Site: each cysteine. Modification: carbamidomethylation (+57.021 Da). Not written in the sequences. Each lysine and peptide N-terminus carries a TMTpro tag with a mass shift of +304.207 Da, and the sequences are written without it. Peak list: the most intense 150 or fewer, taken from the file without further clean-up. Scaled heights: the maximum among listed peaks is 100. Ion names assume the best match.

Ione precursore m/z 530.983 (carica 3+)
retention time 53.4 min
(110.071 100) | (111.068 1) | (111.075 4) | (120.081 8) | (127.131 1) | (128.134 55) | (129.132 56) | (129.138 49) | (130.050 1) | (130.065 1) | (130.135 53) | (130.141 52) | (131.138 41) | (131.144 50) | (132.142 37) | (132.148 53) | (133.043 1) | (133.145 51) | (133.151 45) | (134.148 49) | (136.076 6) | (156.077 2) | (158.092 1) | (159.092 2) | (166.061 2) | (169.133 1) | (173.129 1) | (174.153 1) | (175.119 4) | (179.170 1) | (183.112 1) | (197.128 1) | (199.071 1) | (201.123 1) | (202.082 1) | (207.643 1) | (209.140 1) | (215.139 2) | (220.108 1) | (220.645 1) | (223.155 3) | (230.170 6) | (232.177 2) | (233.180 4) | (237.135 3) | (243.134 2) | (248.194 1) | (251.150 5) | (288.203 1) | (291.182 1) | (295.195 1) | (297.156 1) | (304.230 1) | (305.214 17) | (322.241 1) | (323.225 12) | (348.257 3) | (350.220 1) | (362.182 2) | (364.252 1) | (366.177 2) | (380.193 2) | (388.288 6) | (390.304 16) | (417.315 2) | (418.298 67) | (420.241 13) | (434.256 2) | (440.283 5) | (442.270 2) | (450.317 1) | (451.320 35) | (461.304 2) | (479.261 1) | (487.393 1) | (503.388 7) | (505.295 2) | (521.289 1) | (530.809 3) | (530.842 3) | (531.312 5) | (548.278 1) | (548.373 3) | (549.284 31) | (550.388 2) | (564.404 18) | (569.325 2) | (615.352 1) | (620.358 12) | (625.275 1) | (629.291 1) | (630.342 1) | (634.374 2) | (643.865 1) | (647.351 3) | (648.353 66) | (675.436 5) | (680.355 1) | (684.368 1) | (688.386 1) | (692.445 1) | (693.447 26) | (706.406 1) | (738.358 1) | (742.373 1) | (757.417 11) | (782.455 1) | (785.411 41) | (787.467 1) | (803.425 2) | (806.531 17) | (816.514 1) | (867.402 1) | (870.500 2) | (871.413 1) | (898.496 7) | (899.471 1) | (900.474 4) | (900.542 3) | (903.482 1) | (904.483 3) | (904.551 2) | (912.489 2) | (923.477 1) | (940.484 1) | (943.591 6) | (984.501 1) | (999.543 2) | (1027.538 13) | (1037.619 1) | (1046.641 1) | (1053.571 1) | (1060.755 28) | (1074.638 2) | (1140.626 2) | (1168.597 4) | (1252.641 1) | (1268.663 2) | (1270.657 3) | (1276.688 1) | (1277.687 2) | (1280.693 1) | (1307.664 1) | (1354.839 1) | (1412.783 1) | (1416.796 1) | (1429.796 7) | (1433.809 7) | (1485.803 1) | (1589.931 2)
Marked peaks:
* 451.320 = y1 +K
* 564.404 = y2 +I
* 693.447 = y3 +E
* 806.531 = y4 +L
* 943.591 = y5 +H
* 420.241 = b1 +N(+0.98)
* 549.284 = b2 +E
* 648.353 = b3 +V
* 785.411 = b4 +H
* 898.496 = b5 +L
* 1027.538 = b6 +E
* 1140.626 = b7 +I
* 675.436 = y3-H2O
* 630.342 = b3-H2O
* 521.289 = a2
* 620.358 = a3
* 757.417 = a4
* 870.500 = a5
* 999.543 = a6
* 209.140 = internal VH-CO
* 215.139 = internal LE-CO
* 223.155 = internal HL-CO
* 237.135 = internal VH
* 243.134 = internal LE
* 251.150 = internal HL
* 350.220 = internal VHL
* 362.182 = internal HLE-H2O
* 366.177 = internal EVH
* 380.193 = internal HLE
* 479.261 = internal EVHL
* 110.071 = imm. H
* 305.214 = whole tag
* 127.131 = tag reporter
* 128.134 = tag reporter
* 129.132 = tag reporter
* 129.138 = tag reporter
* 130.135 = tag reporter
* 130.141 = tag reporter
* 131.138 = tag reporter
* 131.144 = tag reporter
* 132.142 = tag reporter
* 132.148 = tag reporter
* 133.145 = tag reporter
* 133.151 = tag reporter
* 134.148 = tag reporter
* 111.075 = imm. H iso1
Putative peptide: N(+0.98)EVHLEIK (confidence 99%)
Molecular formula: C59[13C]14H121N13[15N]4O21; Theoretical neutral mass: 1589.9274 Da; Intensity explained: 77%; Cleavages seen: 7 of 7

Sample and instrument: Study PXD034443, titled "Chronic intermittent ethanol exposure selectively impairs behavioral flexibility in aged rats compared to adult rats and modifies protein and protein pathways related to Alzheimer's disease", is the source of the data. Organism of origin: Rattus norvegicus. Sample details: material: hippocampus; time: aged (70 weeks old at start); tmt mix: ethanol gavage and water gavage rats; fraction: 19. Proteins were subjected to digestion with trypsin. The instrument in this experiment was Q Exactive HF.